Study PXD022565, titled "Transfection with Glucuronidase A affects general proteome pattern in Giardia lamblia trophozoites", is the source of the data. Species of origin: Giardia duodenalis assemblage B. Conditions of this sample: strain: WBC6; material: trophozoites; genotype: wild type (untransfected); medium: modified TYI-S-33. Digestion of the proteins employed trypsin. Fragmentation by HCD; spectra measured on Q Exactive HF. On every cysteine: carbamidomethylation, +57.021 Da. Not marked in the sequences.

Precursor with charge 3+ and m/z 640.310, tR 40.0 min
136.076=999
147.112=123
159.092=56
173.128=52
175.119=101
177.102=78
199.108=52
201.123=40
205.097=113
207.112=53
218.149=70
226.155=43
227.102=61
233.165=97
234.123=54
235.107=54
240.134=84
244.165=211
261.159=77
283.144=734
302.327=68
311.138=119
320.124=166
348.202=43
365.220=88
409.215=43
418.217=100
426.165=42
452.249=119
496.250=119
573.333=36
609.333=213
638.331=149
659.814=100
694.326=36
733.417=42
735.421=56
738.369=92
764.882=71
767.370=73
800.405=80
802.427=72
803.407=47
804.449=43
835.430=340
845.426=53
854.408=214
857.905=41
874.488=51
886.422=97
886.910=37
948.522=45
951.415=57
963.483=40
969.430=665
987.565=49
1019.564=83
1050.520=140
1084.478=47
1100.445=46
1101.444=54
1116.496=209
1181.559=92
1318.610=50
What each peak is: 175.119: y1+ +R | 409.215: y3+ +SF | 496.250: y4+ +S | 609.333: y5+ +L | 835.430: y7+ +PE | 418.217: y7++ | 963.483: y8+ +Q | 1050.520: y9+ +S | 1318.610: y11+ +HM | 659.814: y11++ | 764.882: y13++ +PL | 800.405: y14++ +A | 857.905: y15++ +D | 886.422: y16++ +G | 205.097: b2+ +FG | 320.124: b3+ +D | 1084.478: b10+ | 177.102: a2+ | 348.202: internal PLH
Candidate sequences:
1. FGDAPLHMSQPELSSFR: confident
Mods: none
Molecular formula: C85H127N23O26S
Monoisotopic mass: 1917.9043 Da
Share of listed intensity explained: 26%
Bond coverage: 12 of 16
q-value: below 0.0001
Neutral mass: 1917.908 Da
Order not shown by the fragments: P5-L6, H7-M8, P11-E12, S15-F16